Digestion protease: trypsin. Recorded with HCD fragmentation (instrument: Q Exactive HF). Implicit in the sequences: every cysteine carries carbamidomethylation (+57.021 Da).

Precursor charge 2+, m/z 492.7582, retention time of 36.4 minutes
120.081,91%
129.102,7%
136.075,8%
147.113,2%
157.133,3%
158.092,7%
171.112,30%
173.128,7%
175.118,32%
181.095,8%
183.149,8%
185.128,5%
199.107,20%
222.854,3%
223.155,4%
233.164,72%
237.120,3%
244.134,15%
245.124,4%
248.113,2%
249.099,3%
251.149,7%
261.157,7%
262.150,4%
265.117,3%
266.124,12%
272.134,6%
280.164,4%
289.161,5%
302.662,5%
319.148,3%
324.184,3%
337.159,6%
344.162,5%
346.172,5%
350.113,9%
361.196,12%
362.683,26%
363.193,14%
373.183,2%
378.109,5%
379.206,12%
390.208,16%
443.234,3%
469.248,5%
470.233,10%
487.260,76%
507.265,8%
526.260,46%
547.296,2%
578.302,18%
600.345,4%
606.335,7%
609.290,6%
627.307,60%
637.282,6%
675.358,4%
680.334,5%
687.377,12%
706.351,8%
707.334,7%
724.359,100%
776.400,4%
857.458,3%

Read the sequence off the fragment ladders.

Neutral precursor mass: 983.502 Da, from m/z 492.7582 at charge 2+.

Starting from water plus a proton (19.018), the y series reads from the C-terminus:
y1 175.118: +156.100 = R
y2 262.150: +87.032 = S
y3 363.193: +101.043 = T
y4 526.260: +163.067 = Y
y5 627.307: +101.047 = T
y6 724.359: +97.052 = P
End of the y ladder to MH+: 260.15 = possibly F + L/I (order not shown)

Partial sequence: <260.15>PTYTSR.

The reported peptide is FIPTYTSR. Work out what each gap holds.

FI accounts for the 260.15 gap (calc. 260.152).
The whole peptide comes to 983.508 Da, against 983.502 measured.

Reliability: firm, 99%
Peak labels: 724.359 y6, 120.081 immonium F, 233.164 a2, 627.307 y5, 526.260 y4, 175.118 y1, 171.112 int(PT-CO), 362.683 y6++, 199.107 int(PT), 363.193 y3, 136.075 immonium Y, 706.351 y6-H2O, 181.095 int(PT-H2O), 707.334 y6-NH3, 158.092 y1-NH3, 261.157 b2, 609.290 y5-H2O, 346.172 y3-NH3, 262.150 y2, 245.124 y2-NH3, 265.117 int(TY), 237.120 int(TY-CO)